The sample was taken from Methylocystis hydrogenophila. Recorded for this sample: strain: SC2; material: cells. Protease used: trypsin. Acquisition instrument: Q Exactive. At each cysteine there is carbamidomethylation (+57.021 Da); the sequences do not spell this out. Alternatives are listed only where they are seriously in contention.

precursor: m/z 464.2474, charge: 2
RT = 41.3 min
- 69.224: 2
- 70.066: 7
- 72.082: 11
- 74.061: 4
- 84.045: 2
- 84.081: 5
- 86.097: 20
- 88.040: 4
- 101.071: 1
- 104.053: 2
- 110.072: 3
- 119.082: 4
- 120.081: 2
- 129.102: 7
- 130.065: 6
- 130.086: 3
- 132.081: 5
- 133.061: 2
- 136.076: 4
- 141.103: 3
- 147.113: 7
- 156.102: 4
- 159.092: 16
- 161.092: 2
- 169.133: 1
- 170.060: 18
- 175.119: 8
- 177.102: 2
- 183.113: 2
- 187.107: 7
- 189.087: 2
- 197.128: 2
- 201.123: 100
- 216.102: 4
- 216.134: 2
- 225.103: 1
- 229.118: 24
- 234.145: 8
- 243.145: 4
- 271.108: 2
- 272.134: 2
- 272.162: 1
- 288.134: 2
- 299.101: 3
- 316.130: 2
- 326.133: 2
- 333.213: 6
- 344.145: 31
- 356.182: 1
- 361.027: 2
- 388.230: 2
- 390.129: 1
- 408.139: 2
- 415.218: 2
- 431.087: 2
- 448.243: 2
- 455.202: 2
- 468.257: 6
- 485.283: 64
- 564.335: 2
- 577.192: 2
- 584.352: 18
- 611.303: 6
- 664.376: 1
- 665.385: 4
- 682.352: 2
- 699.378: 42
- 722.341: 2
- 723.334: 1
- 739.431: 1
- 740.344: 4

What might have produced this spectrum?
  DIDVPVNR | 0.99

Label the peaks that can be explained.
y1 = 175.119, y3 = 388.230, y4 = 485.283, y4^2 = 243.145, y5 = 584.352, y6 = 699.378, b2 = 229.118, b3 = 344.145, y2-17 = 272.134, y4-17 = 468.257, y6-17 = 682.352, b3-18 = 326.133, a1 = 88.040, a2 = 201.123, VP-28 internal = 169.133, VP internal = 197.128, imm P = 70.066, imm V = 72.082, imm L/I = 86.097
Likely interfering peptide: WEYDVSK, charge 2, m/z 463.72; its peaks: y1 = 147.113, y2 = 234.145, b2 = 316.130, y3 = 333.213, y4 = 448.243, y5 = 611.303, y6 = 740.344